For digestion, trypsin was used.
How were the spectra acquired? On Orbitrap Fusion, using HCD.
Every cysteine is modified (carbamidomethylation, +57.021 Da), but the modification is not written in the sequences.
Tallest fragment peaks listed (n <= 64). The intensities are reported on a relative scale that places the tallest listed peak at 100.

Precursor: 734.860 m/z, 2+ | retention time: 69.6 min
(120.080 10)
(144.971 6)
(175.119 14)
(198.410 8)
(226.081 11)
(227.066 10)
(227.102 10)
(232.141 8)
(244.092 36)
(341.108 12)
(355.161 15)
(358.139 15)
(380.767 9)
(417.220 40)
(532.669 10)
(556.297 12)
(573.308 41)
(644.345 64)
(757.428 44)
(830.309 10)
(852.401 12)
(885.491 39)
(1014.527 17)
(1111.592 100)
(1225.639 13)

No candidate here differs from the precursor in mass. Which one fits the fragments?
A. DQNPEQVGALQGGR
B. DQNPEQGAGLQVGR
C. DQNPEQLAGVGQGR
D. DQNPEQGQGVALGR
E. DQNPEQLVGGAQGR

The peptide is DQNPEQLAGVGQGR (C).

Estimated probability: 99%
Peak identities: 175.12 [y1], 226.08 [b2-H2O], 227.07 [b2-NH3], 227.10 [internal PE], 232.14 [y2], 244.09 [b2], 341.11 [b3-NH3], 355.16 [internal PEQ], 358.14 [b3], 417.22 [y4], 556.30 [y11 2+], 573.31 [y6], 644.35 [y7], 757.43 [y8], 885.49 [y9], 1014.53 [y10], 1111.59 [y11], 1225.64 [y12]